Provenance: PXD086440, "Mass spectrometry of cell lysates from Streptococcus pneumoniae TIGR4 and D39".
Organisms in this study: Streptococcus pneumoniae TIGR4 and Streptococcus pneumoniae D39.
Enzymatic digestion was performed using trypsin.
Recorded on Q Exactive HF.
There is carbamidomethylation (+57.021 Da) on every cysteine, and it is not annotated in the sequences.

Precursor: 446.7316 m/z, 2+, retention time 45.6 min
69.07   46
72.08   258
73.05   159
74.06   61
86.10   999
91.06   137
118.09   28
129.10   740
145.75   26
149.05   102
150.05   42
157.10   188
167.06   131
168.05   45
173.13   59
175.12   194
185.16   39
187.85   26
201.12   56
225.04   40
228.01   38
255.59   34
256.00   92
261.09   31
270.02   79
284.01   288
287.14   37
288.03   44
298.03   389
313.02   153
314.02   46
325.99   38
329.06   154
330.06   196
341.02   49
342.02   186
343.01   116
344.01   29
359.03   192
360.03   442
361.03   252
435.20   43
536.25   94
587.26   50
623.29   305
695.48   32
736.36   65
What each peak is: 175.12 y1; 435.20 y3; 536.25 y4; 623.29 y5; 736.36 y6; 157.10 b2; 287.14 y2-NH3; 129.10 a2; 261.09 int ME; 72.08 Imm-V; 74.06 Imm-T; 86.10 Imm-L/I
Matches: {"GVISTMER": "almost certain"}
PTMs: none | Formula: C36H65N11O13S | Precursor mass error: +0.3 ppm | Bonds covered: 5 of 7 | Protein's organism: Streptococcus pneumoniae | Precursor neutral mass: 891.449 Da | Order not shown by the fragments: G1-V2, M6-E7